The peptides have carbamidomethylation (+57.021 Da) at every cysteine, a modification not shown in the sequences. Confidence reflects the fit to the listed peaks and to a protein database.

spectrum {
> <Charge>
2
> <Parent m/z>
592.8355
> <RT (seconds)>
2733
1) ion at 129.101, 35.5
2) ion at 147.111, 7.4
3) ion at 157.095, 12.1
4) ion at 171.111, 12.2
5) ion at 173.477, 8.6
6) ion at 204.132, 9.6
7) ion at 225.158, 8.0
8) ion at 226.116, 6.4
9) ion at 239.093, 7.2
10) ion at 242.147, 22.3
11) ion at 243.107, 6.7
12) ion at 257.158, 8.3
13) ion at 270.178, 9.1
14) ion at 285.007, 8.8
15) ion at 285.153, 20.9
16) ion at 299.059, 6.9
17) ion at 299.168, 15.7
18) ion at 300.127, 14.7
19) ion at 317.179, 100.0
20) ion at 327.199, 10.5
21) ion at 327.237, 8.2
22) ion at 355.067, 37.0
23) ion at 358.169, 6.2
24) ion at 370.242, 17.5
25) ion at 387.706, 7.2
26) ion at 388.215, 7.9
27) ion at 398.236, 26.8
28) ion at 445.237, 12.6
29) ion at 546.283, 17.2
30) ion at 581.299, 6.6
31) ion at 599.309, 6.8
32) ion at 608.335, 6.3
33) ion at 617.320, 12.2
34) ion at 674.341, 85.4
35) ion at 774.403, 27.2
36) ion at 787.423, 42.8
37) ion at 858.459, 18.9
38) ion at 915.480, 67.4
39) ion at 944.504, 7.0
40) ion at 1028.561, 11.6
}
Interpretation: GVIGAIGATGAP[Oxidation]GK
Assignment confidence: 90%
Chemical formula: C51H89N15O17 | Error: +0.3 ppm | Matched intensity: 74% | Bonds covered: 12 of 13
Peak labels: {"129.101": "a2", "147.111": "y1", "157.095": "b2", "171.111": "int IG", "204.132": "y2", "242.147": "int IGA", "270.178": "b3", "299.168": "y3-H2O", "317.179": "y3", "327.199": "b4", "370.242": "a5", "388.215": "y4", "398.236": "b5", "445.237": "y5", "546.283": "y6", "599.309": "y7-H2O", "617.320": "y7", "674.341": "y8", "787.423": "y9", "858.459": "y10", "915.480": "y11", "1028.561": "y12"}

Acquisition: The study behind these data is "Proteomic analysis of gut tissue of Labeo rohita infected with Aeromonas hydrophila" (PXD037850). Organism(s): Labeo rohita. Sample conditions: material: intestine tissue; treatment: vehicle (PBS injection); time: 48 hours post infection. Cleavage enzyme: trypsin. These are HCD spectra acquired on Orbitrap Fusion.